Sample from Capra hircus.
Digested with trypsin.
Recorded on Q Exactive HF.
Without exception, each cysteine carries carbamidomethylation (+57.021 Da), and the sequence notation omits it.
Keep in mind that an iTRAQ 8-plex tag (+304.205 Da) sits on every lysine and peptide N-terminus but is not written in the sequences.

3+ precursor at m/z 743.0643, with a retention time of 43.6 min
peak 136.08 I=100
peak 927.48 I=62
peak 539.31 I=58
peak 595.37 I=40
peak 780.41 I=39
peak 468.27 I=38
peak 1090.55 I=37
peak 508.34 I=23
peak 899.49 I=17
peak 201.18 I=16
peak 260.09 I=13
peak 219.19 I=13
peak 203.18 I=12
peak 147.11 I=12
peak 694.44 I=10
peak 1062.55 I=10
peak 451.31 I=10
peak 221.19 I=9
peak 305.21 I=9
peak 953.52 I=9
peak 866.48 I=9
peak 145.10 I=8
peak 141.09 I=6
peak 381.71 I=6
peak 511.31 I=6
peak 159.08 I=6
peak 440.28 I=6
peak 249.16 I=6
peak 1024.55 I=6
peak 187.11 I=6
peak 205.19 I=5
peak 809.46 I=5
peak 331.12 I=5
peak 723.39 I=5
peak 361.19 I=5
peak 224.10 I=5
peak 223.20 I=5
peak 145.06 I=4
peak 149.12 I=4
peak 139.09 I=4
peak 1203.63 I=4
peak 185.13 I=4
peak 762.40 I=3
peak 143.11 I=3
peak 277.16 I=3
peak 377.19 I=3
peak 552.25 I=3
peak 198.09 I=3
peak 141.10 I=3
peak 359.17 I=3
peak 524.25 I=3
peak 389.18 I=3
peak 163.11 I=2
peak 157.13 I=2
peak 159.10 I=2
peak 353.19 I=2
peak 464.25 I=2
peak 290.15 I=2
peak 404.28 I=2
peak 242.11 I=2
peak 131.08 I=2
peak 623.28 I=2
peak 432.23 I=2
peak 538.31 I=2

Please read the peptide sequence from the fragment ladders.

With m/z 743.0643 and charge 3+, the precursor has a neutral mass of 2226.171 Da.

The y ions, taken from the C-terminus, build up from water plus a proton (19.018):
y1 451.31: +432.29 = K(+304.21)
y2 508.34: +57.03 = G
y3 595.37: +87.03 = S
y4 694.44: +99.07 = V
y5 809.46: +115.02 = D
y6 866.48: +57.02 = G
y7 953.52: +87.04 = S
y8 1024.55: +71.03 = A
What is left from the last y ion to MH+: 1202.63 = an open gap

b ladder as read from the N-terminus, with a proton (1.007) as the base:
b1 468.27: +467.26 = Y with the terminal +304.21
b2 539.31: +71.04 = A
b4 723.39: +184.08 = perhaps P + S (order unknown)
b5 780.41: +57.02 = G
b6 927.48: +147.07 = F
b7 1090.55: +163.07 = Y
b8 1203.63: +113.08 = L/I

What the steps support is YA<gap 184.08>GFYLASGDVSGK; they leave the rest open. Each L may be isoleucine.

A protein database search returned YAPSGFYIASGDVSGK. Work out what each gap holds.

184.08: PS, 184.085 by calculation
Peptide mass: 2226.178 Da (calculated).

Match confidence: almost certain, 99%
Peaks accounted for: internal AS-CO 131.08 | imm. Y 136.08 | internal SG 145.06 | internal IA-CO 157.13 | internal AS 159.08 | internal IA 185.13 | internal VS 187.11 | internal PSG-H2O 224.10 | internal PSG 242.11 | internal YI-CO 249.16 | internal SGD 260.09 | internal YI 277.16 | tag ion 305.21 | internal ASGD 331.12 | internal PSGF 389.18 | a1+ 440.28 | y1+ 451.31 | b1+ 468.27 | y2+ 508.34 | a2+ 511.31 | b2+ 539.31 | internal PSGFY 552.25 | y3+ 595.37 | y4+ 694.44 | b4+ 723.39 | b5-H2O+ 762.40 | b5+ 780.41 | y5+ 809.46 | y6+ 866.48 | a6+ 899.49 | b6+ 927.48 | y7+ 953.52 | y8+ 1024.55 | a7+ 1062.55 | b7+ 1090.55 | b8+ 1203.63